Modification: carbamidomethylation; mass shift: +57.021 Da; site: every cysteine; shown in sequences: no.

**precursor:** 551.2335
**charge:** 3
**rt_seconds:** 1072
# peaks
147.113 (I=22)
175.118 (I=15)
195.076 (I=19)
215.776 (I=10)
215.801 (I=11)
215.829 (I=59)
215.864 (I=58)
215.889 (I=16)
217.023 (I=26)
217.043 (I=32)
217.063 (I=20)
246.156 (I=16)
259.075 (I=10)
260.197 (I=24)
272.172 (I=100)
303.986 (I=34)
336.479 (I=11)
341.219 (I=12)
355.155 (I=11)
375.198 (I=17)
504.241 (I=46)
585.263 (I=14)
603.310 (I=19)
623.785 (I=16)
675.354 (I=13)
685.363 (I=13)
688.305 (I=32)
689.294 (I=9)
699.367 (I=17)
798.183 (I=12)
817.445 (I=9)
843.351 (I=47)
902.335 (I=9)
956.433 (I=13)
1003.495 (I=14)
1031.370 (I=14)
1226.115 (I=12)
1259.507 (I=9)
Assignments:
- y1, 175.118
- y2, 246.156
- y3, 375.198
- y4, 504.241
- y5, 603.310
- y10^2, 623.785
- y11^2, 688.305
- b2-H2O, 259.075
- b7-H2O, 902.335
- b8-H2O, 1031.370
Proposed sequence: EM(+15.99)ENRDEEVEEAR (0.99)
Matched intensity: 23% | Backbone bonds with an ion: 7 of 12 | Source protein: Unconventional myosin-XVIIIa (MYO18A, A0AAA9S813) | Protein positions: 1597-1609 | Taxon: Bos taurus | Precursor neutral mass: 1650.679 Da | Order taken from the database: E1-M2, N4-E8

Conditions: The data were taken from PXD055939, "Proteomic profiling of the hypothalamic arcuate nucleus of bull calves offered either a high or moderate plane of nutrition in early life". The biological source of the sample is Bos taurus. Recorded for this sample: material: hypothalamic arcuate nucleus. The enzyme used for digestion was trypsin. For these measurements the instrument was Q Exactive HF and fragmentation was done by HCD.